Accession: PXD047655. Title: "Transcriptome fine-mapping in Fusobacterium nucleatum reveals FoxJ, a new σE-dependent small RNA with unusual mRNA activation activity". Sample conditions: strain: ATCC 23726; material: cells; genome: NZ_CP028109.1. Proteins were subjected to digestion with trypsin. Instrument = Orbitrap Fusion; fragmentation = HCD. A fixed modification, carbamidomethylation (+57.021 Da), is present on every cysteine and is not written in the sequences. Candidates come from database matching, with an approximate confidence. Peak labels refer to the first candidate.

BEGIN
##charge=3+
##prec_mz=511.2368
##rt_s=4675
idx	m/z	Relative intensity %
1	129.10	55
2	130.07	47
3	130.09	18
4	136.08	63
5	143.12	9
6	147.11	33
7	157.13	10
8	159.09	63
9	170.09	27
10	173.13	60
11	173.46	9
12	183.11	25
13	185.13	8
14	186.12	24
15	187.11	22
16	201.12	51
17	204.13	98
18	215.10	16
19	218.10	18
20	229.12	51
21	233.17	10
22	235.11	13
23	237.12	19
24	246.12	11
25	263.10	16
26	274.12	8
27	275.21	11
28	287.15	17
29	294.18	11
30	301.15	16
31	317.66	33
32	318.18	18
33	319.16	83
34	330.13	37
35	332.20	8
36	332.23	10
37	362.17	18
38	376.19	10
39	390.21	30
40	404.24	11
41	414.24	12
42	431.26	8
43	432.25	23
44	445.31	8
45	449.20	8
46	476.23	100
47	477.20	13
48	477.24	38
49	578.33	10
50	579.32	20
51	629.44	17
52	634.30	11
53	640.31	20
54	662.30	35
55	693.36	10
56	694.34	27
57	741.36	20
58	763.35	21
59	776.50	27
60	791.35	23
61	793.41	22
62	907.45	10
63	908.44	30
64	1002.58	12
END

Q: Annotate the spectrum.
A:
| m/z | ion |
|---|---|
| 129.10 | y1-H2O |
| 130.09 | y1-NH3 |
| 136.08 | Y immonium |
| 147.11 | y1 |
| 159.09 | W immonium |
| 186.12 | y2-H2O |
| 187.11 | y2-NH3 |
| 204.13 | y2 |
| 287.15 | b2-NH3 |
| 390.21 | y3 |
| 476.23 | b4 |
| 477.24 | y4 |
| 640.31 | y5 |
| 662.30 | b5 |
| 741.36 | y6 |
| 763.35 | a6 |
| 791.35 | b6 |

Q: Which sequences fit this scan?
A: FRGDWETYSWGK
Conf.: very strong
Probably co-isolated: IDVDFINGK/2 at m/z 510.77, with b2 229.12, y3 318.18, y4 431.26, y5 578.33, y6 693.36, y8 907.45